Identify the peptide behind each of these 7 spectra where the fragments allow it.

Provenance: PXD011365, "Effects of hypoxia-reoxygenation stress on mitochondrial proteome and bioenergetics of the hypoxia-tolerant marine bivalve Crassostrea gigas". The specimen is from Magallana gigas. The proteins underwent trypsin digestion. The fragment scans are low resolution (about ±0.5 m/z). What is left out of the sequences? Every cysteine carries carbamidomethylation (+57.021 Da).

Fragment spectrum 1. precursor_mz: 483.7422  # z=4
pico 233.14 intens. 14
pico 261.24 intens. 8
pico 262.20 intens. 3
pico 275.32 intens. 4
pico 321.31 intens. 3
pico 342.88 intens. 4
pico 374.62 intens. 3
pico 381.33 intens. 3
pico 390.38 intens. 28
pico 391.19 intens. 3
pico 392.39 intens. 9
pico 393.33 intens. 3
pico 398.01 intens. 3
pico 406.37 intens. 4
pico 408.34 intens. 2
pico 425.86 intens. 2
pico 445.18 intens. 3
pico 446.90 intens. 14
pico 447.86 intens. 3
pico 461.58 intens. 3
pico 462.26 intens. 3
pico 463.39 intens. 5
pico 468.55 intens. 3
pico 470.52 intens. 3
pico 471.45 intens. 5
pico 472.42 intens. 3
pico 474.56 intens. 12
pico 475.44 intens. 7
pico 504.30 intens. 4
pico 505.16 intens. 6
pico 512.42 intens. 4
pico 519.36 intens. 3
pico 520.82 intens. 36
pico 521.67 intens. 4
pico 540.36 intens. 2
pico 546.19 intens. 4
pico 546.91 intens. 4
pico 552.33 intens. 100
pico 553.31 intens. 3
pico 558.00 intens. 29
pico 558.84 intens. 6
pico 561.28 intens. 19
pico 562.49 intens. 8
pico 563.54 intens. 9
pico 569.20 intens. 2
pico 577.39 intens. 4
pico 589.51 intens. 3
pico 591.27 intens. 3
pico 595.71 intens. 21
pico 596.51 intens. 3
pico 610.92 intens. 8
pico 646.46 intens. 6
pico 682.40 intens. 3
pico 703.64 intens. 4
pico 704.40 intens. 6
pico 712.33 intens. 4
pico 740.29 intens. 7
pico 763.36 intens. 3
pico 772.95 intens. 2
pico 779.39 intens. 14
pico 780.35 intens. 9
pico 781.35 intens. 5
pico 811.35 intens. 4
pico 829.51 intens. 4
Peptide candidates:
  FLQHDAVNDLPYEDKK	confident
Modifications: none | Calculated monoisotopic mass: 1930.9425 Da | Intensity explained: 60% | Bond coverage: 10 of 15 | Observed mass: 1930.940 Da | Stretches of unproven order: Q3-A6, N8-D9
Identified fragments: 233.14 -> a2; 261.24 -> b2; 275.32 -> y2; 390.38 -> y3; 391.19 -> y3 iso1; 446.90 -> y7^2; 519.36 -> y4; 520.82 -> b9^2; 552.33 -> y9-18^2 or y14-18^3; 558.00 -> y14^3; 561.28 -> y9^2; 595.71 -> y15^3; 682.40 -> y5; 712.33 -> b6; 779.39 -> y6; 780.35 -> y6 iso1

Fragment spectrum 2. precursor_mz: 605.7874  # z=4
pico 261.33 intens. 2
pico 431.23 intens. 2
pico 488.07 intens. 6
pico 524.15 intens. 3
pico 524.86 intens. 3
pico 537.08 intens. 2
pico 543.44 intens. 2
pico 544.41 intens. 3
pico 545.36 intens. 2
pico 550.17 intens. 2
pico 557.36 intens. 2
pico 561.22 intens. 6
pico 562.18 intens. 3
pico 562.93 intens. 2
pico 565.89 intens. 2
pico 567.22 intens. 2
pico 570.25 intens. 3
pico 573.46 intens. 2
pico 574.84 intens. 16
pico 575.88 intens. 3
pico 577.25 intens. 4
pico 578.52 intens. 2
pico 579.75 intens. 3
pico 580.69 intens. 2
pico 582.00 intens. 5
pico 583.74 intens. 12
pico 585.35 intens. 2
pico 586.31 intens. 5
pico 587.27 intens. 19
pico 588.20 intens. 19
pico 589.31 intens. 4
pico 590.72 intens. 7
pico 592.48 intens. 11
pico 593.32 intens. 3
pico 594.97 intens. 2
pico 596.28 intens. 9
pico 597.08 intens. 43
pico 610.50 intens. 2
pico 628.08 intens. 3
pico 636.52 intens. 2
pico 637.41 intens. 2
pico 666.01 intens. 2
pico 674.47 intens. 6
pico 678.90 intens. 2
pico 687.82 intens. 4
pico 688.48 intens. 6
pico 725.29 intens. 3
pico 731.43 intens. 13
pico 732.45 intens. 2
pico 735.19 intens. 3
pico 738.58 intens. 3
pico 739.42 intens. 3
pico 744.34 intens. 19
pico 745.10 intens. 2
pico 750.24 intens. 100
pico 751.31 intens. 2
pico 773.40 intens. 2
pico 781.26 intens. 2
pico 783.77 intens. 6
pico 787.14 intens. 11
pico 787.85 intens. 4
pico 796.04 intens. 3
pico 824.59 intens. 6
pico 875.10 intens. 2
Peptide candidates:
  ATGENKATGENQATGENKATGENK	confident
Modifications: none | Calculated monoisotopic mass: 2419.1211 Da | Intensity explained: 42% | Bond coverage: 5 of 23 | Protein's organism: Magallana gigas | Observed mass: 2419.120 Da | Stretches of unproven order: A1-T2, G3-A7, G9-E10, N11-A13, T14-K24
Identified fragments: 574.84 -> y11^2; 583.74 -> y17^3; 592.48 -> b12-18^2; 731.43 -> y14^2; 744.34 -> y22-18^3 or y22-17^3; 750.24 -> y22^3; 773.40 -> b8; 787.14 -> y15-18^2

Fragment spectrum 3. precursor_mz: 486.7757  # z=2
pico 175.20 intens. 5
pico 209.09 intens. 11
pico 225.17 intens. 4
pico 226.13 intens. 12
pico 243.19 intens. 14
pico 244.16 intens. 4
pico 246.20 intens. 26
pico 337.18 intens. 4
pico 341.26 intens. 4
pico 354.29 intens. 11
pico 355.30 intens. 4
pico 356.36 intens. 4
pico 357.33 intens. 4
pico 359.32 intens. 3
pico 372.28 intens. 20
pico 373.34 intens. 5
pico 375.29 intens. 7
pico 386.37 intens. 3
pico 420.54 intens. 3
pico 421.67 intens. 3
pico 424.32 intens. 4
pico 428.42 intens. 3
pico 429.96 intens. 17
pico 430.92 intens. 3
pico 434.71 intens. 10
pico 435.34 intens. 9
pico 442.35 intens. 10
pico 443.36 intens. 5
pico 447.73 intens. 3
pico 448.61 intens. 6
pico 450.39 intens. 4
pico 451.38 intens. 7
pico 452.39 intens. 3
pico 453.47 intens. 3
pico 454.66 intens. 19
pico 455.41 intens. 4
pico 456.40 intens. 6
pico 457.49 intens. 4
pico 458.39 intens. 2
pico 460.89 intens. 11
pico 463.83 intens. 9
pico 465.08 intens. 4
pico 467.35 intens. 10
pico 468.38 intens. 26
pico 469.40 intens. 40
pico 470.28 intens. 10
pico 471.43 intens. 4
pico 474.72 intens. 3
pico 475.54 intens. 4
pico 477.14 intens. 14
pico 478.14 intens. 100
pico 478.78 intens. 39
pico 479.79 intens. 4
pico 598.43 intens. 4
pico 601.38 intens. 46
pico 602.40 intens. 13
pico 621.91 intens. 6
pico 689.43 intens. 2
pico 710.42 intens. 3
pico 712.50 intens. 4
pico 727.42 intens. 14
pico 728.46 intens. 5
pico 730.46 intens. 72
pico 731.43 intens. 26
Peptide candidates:
  NKEILEAR	possible
  NKEIIEAR	possible
I/L variants: identical fragment masses.
Observed mass: 971.537 Da
Identified fragments (first sequence): 175.20 -> y1; 225.17 -> b2-18; 226.13 -> b2-17; 243.19 -> b2; 246.20 -> y2; 354.29 -> b3-18; 372.28 -> b3; 373.34 -> b3 iso1; 375.29 -> y3; 429.96 -> y7^2; 467.35 -> b4-18; 468.38 -> b4-17; 478.14 -> precursor-18^2; 598.43 -> b5; 601.38 -> y5; 602.40 -> y5 iso1; 710.42 -> b6-17; 712.50 -> y6-18; 727.42 -> b6; 728.46 -> b6 iso1; 730.46 -> y6; 731.43 -> y6 iso1

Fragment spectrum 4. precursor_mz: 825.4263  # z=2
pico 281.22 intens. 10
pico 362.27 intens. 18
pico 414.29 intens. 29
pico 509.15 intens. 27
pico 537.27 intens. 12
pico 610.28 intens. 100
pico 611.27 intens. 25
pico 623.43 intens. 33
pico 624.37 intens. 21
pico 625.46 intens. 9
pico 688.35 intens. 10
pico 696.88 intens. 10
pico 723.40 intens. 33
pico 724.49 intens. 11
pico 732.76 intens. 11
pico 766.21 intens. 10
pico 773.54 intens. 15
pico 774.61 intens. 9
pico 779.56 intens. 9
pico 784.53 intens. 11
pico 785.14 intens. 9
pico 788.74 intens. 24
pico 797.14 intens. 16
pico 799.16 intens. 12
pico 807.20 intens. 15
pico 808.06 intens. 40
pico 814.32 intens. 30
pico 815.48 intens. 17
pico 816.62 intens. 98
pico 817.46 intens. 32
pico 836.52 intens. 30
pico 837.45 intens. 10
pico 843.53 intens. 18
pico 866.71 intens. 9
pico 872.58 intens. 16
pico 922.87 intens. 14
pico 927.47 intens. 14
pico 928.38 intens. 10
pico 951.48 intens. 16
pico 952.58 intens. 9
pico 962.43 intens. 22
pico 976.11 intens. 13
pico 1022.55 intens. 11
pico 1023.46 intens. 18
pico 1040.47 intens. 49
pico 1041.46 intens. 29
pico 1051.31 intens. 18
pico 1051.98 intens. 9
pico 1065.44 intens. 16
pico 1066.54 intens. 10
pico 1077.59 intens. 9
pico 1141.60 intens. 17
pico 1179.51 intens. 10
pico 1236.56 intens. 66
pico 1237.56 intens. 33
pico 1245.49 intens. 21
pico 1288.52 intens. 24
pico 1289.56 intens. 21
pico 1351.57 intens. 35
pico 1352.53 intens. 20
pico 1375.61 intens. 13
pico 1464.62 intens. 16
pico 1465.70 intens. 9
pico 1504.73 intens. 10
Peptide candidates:
  GKLDGNNDLITFSQK	confident
Modifications: none | Calculated monoisotopic mass: 1648.8420 Da | Intensity explained: 67% | Bond coverage: 12 of 14 | Protein's organism: Magallana gigas | Observed mass: 1648.838 Da | Stretches of unproven order: G1-K2, Q14-K15
Identified fragments: 281.22 -> b3-18; 362.27 -> y3; 414.29 -> b4; 509.15 -> y4; 610.28 -> y5; 611.27 -> y5 iso1; 688.35 -> b13^2; 723.40 -> y6; 724.49 -> y6 iso1; 732.76 -> y13^2; 814.32 -> b8; 815.48 -> b8 iso1; 816.62 -> precursor-18^2; 836.52 -> y7; 837.45 -> y7 iso1; 927.47 -> b9; 928.38 -> b9 iso1; 951.48 -> y8; 952.58 -> y8 iso1; 1022.55 -> b10-18; 1023.46 -> b10-17; 1040.47 -> b10; 1041.46 -> b10 iso1; 1065.44 -> y9; 1066.54 -> y9 iso1; 1141.60 -> b11; 1179.51 -> y10; 1236.56 -> y11; 1237.56 -> y11 iso1; 1288.52 -> b12; 1289.56 -> b12 iso1; 1351.57 -> y12; 1352.53 -> y12 iso1; 1375.61 -> b13; 1464.62 -> y13; 1465.70 -> y13 iso1

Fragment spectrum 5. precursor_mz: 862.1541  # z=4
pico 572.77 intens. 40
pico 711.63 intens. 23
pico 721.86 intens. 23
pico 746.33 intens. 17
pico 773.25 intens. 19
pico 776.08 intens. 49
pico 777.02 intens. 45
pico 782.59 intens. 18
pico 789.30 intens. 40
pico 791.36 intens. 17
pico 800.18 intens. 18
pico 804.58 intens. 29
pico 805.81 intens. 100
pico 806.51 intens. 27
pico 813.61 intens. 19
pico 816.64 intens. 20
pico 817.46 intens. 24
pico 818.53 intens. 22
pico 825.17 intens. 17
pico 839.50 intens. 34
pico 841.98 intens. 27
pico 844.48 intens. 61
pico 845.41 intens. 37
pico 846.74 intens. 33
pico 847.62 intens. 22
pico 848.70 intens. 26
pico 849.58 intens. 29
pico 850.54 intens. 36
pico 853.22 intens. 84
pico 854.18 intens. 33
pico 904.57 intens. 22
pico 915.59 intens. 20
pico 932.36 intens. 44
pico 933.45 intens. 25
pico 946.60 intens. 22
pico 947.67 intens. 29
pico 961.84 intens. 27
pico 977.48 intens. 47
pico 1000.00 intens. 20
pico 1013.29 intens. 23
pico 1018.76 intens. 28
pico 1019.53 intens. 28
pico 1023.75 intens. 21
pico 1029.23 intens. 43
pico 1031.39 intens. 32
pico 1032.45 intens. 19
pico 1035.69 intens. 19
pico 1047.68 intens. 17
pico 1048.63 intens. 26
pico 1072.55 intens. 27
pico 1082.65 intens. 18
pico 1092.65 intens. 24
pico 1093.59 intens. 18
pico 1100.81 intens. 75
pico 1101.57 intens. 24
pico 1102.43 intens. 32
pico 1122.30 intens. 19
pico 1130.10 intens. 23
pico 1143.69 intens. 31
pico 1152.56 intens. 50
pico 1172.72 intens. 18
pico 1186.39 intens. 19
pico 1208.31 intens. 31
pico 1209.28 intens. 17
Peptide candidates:
  LVMPGGIDTHTHM(ox)QLPFMGTYAVDDFYSGTK	unlikely
  LVMPGGIDTHTHMQLPFM(ox)GTYAVDDFYSGTK	unlikely
  LVM(ox)PGGIDTHTHMQLPFMGTYAVDDFYSGTK	unlikely
Same sequence; the site is what is uncertain.
Observed mass: 3444.587 Da
Identified fragments (first sequence): 805.81 -> b22^3; 817.46 -> y7; 932.36 -> y8; 933.45 -> y8 iso1; 946.60 -> b17^2; 1031.39 -> y9; 1032.45 -> y9 iso1; 1100.81 -> b30^3; 1102.43 -> y10; 1172.72 -> b21^2; 1208.31 -> b22^2

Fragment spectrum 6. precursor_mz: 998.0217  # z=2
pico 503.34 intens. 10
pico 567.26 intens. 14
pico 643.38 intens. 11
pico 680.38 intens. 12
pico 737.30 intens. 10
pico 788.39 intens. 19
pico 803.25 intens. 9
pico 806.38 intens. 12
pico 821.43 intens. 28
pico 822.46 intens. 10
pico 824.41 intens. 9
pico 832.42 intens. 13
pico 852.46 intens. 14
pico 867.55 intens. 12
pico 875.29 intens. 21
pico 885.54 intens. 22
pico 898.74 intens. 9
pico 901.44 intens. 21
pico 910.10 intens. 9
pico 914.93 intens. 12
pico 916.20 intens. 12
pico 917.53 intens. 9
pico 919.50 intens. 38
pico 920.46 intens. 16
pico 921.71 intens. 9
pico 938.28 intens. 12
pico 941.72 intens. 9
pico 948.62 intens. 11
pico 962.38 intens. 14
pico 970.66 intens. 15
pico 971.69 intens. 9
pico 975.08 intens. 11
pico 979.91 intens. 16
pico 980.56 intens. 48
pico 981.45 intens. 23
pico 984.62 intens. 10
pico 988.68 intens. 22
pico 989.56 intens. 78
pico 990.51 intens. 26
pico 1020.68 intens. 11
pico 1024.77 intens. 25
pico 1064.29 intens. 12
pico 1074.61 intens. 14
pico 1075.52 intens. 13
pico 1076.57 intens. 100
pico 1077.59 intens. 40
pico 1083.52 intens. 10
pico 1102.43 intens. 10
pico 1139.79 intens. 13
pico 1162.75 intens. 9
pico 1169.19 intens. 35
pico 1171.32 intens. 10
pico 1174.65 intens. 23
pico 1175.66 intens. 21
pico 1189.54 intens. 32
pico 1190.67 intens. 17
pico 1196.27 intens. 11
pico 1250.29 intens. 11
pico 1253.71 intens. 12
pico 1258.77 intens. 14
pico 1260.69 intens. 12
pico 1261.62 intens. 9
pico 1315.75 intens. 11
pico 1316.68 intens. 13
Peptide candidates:
  ELFTDEALSPFLEGVTVK	probable
Modifications: none | Calculated monoisotopic mass: 1994.0248 Da | Intensity explained: 37% | Bond coverage: 5 of 17 | Observed mass: 1994.029 Da | Stretches of unproven order: E1-E6, P10-E13, G14-K18
Identified fragments: 503.34 -> y5; 788.39 -> b7-18; 806.38 -> b7; 901.44 -> b8-18; 919.50 -> b8; 920.46 -> b8 iso1; 989.56 -> y9; 990.51 -> y9 iso1; 1076.57 -> y10; 1077.59 -> y10 iso1; 1189.54 -> y11; 1190.67 -> y11 iso1; 1260.69 -> y12; 1261.62 -> y12 iso1

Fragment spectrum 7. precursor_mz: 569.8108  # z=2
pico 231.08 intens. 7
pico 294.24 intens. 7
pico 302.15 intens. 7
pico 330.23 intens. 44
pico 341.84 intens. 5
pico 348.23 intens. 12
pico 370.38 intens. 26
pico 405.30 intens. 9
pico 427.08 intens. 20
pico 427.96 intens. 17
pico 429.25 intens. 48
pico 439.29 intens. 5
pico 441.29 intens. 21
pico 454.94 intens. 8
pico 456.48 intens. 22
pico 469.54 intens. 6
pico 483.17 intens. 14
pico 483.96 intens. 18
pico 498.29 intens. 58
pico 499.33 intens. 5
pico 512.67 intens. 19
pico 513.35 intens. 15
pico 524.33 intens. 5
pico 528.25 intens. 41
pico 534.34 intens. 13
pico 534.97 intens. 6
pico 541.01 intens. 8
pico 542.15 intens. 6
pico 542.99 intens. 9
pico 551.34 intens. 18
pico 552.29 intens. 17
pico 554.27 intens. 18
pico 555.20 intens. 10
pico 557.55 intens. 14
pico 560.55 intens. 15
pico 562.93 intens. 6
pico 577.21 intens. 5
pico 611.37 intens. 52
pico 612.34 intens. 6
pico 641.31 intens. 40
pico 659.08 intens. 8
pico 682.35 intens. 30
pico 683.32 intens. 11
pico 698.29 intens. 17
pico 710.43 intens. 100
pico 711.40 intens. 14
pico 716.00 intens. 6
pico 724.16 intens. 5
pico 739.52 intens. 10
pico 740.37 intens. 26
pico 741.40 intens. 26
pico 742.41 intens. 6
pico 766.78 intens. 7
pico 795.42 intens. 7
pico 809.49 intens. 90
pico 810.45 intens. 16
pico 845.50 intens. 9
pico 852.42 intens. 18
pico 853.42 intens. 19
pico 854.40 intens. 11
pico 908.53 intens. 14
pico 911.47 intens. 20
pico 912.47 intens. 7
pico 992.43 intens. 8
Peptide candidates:
  DDVVVIGFFK	confident
Modifications: none | Calculated monoisotopic mass: 1137.6070 Da | Intensity explained: 53% | Bond coverage: 8 of 9 | Observed mass: 1137.607 Da | Stretches of unproven order: none
Identified fragments: 231.08 -> b2; 294.24 -> y2; 302.15 -> a3; 330.23 -> b3; 405.30 -> y7^2; 429.25 -> b4; 441.29 -> y3; 454.94 -> y8^2; 498.29 -> y4; 499.33 -> y4 iso1; 528.25 -> b5; 611.37 -> y5; 612.34 -> y5 iso1; 641.31 -> b6; 698.29 -> b7; 710.43 -> y6; 711.40 -> y6 iso1; 809.49 -> y7; 810.45 -> y7 iso1; 845.50 -> b8; 908.53 -> y8; 992.43 -> b9